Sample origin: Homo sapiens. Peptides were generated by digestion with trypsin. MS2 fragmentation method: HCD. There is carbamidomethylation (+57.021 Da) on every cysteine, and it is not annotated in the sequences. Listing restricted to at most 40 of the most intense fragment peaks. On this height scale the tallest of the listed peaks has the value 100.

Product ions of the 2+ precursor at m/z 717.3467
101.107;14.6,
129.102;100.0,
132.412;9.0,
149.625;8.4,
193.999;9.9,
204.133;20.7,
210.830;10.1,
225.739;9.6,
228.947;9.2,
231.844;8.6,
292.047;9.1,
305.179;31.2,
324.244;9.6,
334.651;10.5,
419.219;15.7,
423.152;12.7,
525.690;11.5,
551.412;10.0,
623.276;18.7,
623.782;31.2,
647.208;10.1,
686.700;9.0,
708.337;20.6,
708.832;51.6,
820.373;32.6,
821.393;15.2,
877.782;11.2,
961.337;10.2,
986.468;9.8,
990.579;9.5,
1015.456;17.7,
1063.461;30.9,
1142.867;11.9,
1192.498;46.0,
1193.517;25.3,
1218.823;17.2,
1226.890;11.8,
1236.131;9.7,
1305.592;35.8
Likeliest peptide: KLENEGNTENTGK - 99%
Modifications: none | Chemical formula: C57H96N18O25 | Monoisotopic mass: 1432.6794 Da | Intensity explained: 56% | Organism: Homo sapiens | Measured neutral mass: 1432.679 Da | Residues the ladder does not order: N4-E5, G6-E9, G12-K13
Interpreted peaks: {"101.107": "a1", "129.102": "y1-H2O", "204.133": "y2", "305.179": "y3", "419.219": "y4", "708.337": "prec-H2O++", "708.832": "prec-NH3++", "820.373": "y8", "1015.456": "b9", "1063.461": "y10", "1192.498": "y11", "1305.592": "y12"}